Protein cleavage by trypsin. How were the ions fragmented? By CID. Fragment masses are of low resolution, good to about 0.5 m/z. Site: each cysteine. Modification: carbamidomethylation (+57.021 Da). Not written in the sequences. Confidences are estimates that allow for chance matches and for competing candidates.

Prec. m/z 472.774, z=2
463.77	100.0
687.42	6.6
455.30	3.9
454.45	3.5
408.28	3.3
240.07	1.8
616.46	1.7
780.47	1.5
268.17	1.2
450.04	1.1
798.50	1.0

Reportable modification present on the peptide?
No, none to report.

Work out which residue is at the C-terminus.
The residue is lysine (K).

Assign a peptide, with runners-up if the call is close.
EKANELLK
Probability: 0.99

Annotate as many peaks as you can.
{"precursor-18^2": 463.77, "y6": 687.42, "y7^2": 408.28, "b7-18": 780.47}